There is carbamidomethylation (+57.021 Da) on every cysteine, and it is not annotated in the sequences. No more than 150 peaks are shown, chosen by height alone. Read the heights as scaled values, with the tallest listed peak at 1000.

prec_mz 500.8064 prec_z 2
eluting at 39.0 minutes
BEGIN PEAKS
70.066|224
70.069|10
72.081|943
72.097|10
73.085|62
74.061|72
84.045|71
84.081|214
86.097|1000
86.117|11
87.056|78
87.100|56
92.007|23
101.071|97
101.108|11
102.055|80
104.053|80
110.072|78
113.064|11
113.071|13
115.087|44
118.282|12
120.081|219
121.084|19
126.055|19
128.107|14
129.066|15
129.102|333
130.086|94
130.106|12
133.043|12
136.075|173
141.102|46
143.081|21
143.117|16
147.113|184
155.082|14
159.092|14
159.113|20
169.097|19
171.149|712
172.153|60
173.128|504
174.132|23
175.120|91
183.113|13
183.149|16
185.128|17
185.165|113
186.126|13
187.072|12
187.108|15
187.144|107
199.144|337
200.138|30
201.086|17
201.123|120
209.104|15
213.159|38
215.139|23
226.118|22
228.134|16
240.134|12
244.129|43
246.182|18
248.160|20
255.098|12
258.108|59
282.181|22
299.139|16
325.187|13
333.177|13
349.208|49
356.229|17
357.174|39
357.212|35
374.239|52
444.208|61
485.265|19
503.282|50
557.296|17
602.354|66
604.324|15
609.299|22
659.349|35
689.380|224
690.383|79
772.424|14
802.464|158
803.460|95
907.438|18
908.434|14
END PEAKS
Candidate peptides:
1. VVISVEQVK (confident, 99%)
Modifications: none
Explained intensity: 76%
Bond coverage: 7 of 8
Protein match: Photosystem II cytochrome c550 (psbV, G9FI61)
Location: 45-53
Observed mass: 999.598 Da
Cleavage: one end was not made by the enzyme
Marked peaks:
m/z 72.081: immonium V
m/z 73.085: immonium V isotope
m/z 84.045: immonium E-H2O
m/z 84.081: immonium K-NH3
m/z 86.097: immonium L/I
m/z 87.100: immonium L/I isotope
m/z 101.071: immonium Q
m/z 101.108: immonium K
m/z 102.055: immonium E
m/z 129.102: y1-H2O
m/z 130.086: y1-NH3
m/z 130.106: y1-H2O isotope
m/z 147.113: y1
m/z 159.113: int(SV-CO)
m/z 169.097: int(SV-H2O)
m/z 171.149: a2
m/z 172.153: a2 isotope
m/z 173.128: int(IS-CO)
m/z 174.132: int(IS-CO) isotope
m/z 183.113: int(IS-H2O)
m/z 185.165: int(VI-CO)
m/z 187.108: int(SV)
m/z 199.144: b2
m/z 200.138: int(QV-CO)
m/z 201.123: int(IS)
m/z 213.159: int(VI)
m/z 228.134: int(QV)
m/z 246.182: y2
m/z 258.108: int(EQ)
m/z 356.229: y3-H2O
m/z 357.174: int(VEQ)
m/z 357.212: y3-NH3
m/z 374.239: y3
m/z 444.208: int(SVEQ)
m/z 485.265: y4-H2O
m/z 503.282: y4
m/z 602.354: y5
m/z 689.380: y6
m/z 690.383: y6 isotope
m/z 802.464: y7
m/z 803.460: y7 isotope

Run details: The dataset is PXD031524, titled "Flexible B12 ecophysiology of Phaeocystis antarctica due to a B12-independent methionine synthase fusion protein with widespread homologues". The sample derives from Phaeocystis antarctica. Tryptic digests of culture proteins; trap and C18 reverse-phase nano-LC (140 min gradient) on a Q Exactive Orbitrap, data-dependent top-10 MS2, label-free. Protein cleavage by trypsin. Which instrument? Q Exactive.